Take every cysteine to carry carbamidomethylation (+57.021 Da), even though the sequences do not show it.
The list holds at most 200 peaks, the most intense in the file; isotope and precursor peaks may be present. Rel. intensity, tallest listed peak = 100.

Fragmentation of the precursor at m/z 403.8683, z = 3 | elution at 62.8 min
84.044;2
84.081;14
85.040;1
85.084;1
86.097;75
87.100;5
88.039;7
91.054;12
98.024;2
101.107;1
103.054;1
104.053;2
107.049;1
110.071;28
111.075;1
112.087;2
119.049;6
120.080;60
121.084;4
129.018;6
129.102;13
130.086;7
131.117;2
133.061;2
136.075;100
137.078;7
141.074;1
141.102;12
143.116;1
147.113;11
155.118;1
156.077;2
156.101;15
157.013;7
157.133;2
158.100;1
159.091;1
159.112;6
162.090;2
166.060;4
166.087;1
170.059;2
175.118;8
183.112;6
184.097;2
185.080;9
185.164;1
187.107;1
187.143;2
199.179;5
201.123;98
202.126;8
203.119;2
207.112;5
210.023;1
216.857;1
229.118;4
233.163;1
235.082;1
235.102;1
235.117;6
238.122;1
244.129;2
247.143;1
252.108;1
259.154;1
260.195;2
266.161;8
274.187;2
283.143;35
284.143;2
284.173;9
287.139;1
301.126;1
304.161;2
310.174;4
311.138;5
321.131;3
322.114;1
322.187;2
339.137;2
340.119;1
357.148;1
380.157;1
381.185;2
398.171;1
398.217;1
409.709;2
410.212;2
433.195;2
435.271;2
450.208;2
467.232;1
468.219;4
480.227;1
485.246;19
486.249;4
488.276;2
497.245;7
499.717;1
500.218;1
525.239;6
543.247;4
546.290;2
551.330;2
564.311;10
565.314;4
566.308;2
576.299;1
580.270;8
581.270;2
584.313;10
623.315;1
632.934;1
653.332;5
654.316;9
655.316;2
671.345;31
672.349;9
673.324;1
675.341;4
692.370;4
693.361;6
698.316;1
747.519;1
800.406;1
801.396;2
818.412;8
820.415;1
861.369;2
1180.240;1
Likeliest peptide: DIYFSVSNHK
ID confidence: 0.99
Modifications: none
Monoisotopic mass: 1208.5826 Da
Precursor error: +0.4 ppm
Explained intensity: 72%
Bonds covered: 8 of 9
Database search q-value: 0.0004
Protein's organism: Mytilus edulis
Residues the ladder does not order: D1-I2
What each peak is:
m/z 147.113: y1
m/z 284.173: y2
m/z 398.217: y3
m/z 485.246: y4
m/z 584.313: y5
m/z 671.345: y6
m/z 818.412: y7
m/z 409.709: y7(2+)
m/z 229.118: b2
m/z 129.102: y1-18
m/z 130.086: y1-17
m/z 266.161: y2-18
m/z 381.185: y3-17
m/z 467.232: y4-18
m/z 468.219: y4-17
m/z 566.308: y5-18
m/z 653.332: y6-18
m/z 654.316: y6-17
m/z 800.406: y7-18
m/z 88.039: a1
m/z 201.123: a2
m/z 159.112: internal SV-28
m/z 187.107: internal SV
m/z 252.108: internal NH
m/z 283.143: internal YF-28
m/z 311.138: internal YF
m/z 380.157: internal YFS-18
m/z 398.171: internal YFS
m/z 84.081: K-17 immonium
m/z 86.097: L/I immonium
m/z 101.107: K immonium
m/z 110.071: H immonium
m/z 120.080: F immonium
m/z 136.075: Y immonium
m/z 85.084: K-17 immonium 13C
m/z 87.100: L/I immonium 13C
m/z 111.075: H immonium 13C
m/z 121.084: F immonium 13C
m/z 137.078: Y immonium 13C
m/z 202.126: a2 13C
m/z 284.143: internal YF-28 13C
m/z 410.212: y7(2+) 13C
m/z 486.249: y4 13C
m/z 655.316: y6-17 13C
m/z 672.349: y6 13C

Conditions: The sample is from Mytilus edulis. The sample: material: digestive gland mitochondria; extract: phosphoprotein enrichment; treatment: normoxic control. For digestion, trypsin was used. Instrument | Q Exactive.